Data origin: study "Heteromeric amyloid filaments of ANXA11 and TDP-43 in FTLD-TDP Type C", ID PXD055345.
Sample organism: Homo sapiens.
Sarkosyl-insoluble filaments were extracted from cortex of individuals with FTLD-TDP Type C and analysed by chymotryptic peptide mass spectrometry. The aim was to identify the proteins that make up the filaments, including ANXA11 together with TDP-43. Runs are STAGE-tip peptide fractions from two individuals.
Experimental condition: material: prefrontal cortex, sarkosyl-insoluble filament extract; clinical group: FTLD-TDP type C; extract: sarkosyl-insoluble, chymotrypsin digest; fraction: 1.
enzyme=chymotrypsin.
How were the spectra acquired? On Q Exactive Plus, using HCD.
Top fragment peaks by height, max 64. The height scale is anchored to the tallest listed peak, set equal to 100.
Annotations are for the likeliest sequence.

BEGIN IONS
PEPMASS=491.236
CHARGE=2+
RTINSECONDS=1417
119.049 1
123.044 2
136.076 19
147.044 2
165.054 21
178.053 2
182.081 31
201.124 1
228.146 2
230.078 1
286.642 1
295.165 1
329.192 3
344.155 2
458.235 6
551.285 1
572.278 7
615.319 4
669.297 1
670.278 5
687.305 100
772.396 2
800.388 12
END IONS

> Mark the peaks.
182.08 (y1+ +Y), 295.17 (y2+ +I), 228.15 (b2+ +RA), 329.19 (b3+ +T), 458.24 (b4+ +E), 572.28 (b5+ +N), 286.64 (b5++), 687.31 (b6+ +D), 344.16 (b6++), 800.39 (b7+ +I), 669.30 (b6-H2O+), 670.28 (b6-NH3+), 772.40 (a7+), 230.08 (int. ND), 136.08 (immonium Y)

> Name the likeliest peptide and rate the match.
{"RATENDIY": "secure"}